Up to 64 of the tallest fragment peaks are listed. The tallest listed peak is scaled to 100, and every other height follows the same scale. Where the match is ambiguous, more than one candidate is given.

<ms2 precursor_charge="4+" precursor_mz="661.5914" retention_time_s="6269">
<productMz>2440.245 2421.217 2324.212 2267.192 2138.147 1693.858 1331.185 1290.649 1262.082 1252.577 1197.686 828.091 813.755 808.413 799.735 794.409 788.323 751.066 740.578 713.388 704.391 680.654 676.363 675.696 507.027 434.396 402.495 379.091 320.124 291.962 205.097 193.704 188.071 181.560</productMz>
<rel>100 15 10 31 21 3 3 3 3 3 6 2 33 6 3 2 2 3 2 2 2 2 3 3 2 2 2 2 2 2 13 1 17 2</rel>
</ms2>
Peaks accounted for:
205.097	y1 +W
320.124	y2 +D
1197.686	b10
675.696	b16^3
2138.147	b17 +L
713.388	b17^3
2267.192	b18 +E
2324.212	b19 +G
813.755	b20^3 +D
2421.217	b20-H2O
Best candidate: RRSNVRVITDENWRELLEGDW [fairly confident]
Mods: none
Monoisotopic mass: 2642.3313 Da
Mass error: +1.9 ppm
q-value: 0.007
Organism: Homo sapiens
Order not fixed by the main ion series: R1-D10, E11-L16

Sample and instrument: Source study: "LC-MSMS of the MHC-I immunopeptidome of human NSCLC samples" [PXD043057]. Derived from Homo sapiens. Sample conditions: material: lung tumor tissue; clinical group: non-small cell lung carcinoma; extract: MHC class I immunoprecipitation (W6/32), eluted peptides. Enzyme field: none; sample not digested. For these measurements the instrument was orbitrap.